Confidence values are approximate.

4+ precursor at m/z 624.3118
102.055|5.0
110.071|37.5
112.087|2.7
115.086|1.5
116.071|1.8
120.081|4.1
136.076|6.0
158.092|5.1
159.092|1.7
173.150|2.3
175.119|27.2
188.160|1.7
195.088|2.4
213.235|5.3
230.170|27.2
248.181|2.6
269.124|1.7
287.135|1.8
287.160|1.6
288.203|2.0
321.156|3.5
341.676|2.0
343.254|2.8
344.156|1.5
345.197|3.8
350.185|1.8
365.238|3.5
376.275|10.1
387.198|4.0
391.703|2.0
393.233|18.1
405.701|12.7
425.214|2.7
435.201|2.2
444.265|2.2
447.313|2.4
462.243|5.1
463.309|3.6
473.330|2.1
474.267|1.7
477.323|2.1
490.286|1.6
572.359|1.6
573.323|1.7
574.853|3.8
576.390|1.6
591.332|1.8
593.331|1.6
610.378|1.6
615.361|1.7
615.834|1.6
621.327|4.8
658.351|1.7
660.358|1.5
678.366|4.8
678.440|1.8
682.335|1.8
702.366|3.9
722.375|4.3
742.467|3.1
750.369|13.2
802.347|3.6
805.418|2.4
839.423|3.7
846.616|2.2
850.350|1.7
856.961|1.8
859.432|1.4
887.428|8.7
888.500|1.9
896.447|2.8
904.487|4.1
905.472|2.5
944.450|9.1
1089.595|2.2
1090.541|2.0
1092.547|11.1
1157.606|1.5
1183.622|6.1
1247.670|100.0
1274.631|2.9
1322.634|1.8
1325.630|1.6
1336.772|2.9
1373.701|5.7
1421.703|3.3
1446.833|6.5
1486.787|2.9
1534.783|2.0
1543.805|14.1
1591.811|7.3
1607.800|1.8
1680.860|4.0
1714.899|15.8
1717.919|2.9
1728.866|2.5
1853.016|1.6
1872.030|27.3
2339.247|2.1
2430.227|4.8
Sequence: (+229.16)-YPMEH(+15.99)GIVK(+229.16)DWNDMER (unlikely, 35%); alternatively (+229.16)-YPMEHGIVK(+229.16)DWNDM(+15.99)ER (unlikely, 30%); alternatively (+229.16)-YPM(+15.99)EHGIVK(+229.16)DWNDMER (unlikely, 25%); alternatively (+229.16)-YPMEHGIVK(+229.16)DW(+15.99)NDMER (unlikely, 5%)
Taxon: Homo sapiens
Measured neutral mass: 2493.218 Da
Labelled peaks, assuming the first: immonium H at 110.071; y1 at 175.119; whole tag at 230.170; b1 at 393.233; b4 at 750.369; y11 at 1591.811; immonium Y at 136.076; y1-NH3 at 158.092; immonium E at 102.055; b3 at 621.327; a4 at 722.375; a1 at 365.238; y9 at 1421.703; immonium R-NH3 at 112.087; y3 at 435.201; y10 at 1534.783; y8 at 1322.634; y2-NH3 at 287.135; y6 at 850.350; immonium W at 159.092; b2 at 490.286; internal VK(+229.16)D at 572.359; a3 at 593.331

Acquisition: Derived from Homo sapiens. Sample details: material: esophageal biopsy; multiplexed: Barrett's esophagus, paired adjacent normal and non-Barrett's control biopsies. The protease here was trypsin. Instrument for these spectra: Q Exactive HF-X. Multiply charged fragments may be listed at their singly charged m/z, since the data were charge-deconvoluted.